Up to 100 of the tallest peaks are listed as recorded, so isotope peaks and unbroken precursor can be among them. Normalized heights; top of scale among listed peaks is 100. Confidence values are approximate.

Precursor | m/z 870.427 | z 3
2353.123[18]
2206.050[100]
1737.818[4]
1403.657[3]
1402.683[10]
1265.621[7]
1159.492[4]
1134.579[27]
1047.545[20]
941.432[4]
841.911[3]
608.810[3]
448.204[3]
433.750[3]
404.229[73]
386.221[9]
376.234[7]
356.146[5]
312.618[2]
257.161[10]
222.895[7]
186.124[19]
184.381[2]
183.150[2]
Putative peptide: AGKFPEEISTFHMSPEELEKFR
How sure: 90%
Monoisotopic mass: 2608.2632 Da | Intensity explained: 90% | Cleavages seen: 7 of 21 | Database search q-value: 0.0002 | Protein match: 3-methyl-2-oxobutanoate hydroxymethyltransferase (panB, A0A060HQJ9) | Precursor neutral mass: 2608.259 Da | Residues whose order the peaks leave open: A1-K3, P5-I8, S9-F11, P15-R22
Peaks accounted for:
* 2206.050 = y18
* 404.229 = b4
* 1134.579 = y9
* 1047.545 = y8
* 186.124 = GK internal
* 2353.123 = y19
* 1402.683 = y11
* 257.161 = b3
* 386.221 = b4-H2O
* 1265.621 = y10
* 376.234 = a4
* 356.146 = PEE internal
* 1737.818 = y14

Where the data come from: The sample was sourced from Nitrososphaera viennensis EN76. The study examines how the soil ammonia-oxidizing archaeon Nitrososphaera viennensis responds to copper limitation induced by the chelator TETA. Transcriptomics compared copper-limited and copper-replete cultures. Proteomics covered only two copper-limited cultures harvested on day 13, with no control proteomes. Sample conditions: strain: EN76; material: cells; treatment: copper limitation (TETA chelator); time: 13 days; extract: TRIzol protein extract. Protein cleavage by trypsin. Spectra from Q Exactive Plus. Note that fragments of known charge are reported as if singly charged.